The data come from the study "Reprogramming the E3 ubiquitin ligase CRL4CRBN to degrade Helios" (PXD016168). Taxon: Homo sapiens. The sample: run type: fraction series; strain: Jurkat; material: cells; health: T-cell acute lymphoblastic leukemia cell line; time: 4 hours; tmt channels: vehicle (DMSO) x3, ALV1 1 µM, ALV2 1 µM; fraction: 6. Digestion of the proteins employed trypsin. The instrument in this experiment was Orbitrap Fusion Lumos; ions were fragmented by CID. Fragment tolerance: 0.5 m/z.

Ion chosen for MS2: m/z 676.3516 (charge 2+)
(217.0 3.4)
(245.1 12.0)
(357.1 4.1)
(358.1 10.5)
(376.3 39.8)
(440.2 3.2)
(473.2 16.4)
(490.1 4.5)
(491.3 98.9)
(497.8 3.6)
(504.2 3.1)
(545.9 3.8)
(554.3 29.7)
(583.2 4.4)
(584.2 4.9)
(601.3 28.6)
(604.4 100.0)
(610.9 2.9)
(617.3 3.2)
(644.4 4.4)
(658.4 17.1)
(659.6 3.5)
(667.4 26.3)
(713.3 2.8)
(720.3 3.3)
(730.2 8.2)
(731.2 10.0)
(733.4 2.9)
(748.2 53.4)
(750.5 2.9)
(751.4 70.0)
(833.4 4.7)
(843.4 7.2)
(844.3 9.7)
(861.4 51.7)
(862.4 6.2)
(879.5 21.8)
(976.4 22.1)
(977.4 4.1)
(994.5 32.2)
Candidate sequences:
#1 DELDQFLDK[+229.1629] [almost certain]
Mods: a TMT 6/10/11-plex tag on K9 | Mass error: +1.2 ppm | Explained intensity: 92% | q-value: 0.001 | Protein match: Ribosome biogenesis protein BOP1 (BOP1, Q14137) | Location: 167-175 | Neutral mass: 1350.689 Da | Order not shown by the fragments: D1-E2
Peak identities:
| m/z | ion |
|---|---|
| 217.0 | a2 |
| 245.1 | b2 |
| 358.1 | b3 |
| 376.3 | y1 |
| 440.2 | y5++ |
| 473.2 | b4 |
| 491.3 | y2 |
| 497.8 | y6++ |
| 554.3 | y7++ |
| 583.2 | b5-H2O |
| 584.2 | b5-NH3 |
| 601.3 | b5 |
| 604.4 | y3 |
| 667.4 | precursor-H2O++ |
| 720.3 | a6 |
| 730.2 | b6-H2O |
| 731.2 | b6-NH3 |
| 733.4 | y4-H2O |
| 748.2 | b6 |
| 751.4 | y4 |
| 833.4 | a7 |
| 843.4 | b7-H2O |
| 844.3 | b7-NH3 |
| 861.4 | b7 |
| 862.4 | b7 isotope |
| 879.5 | y5 |
| 976.4 | b8 |
| 994.5 | y6 |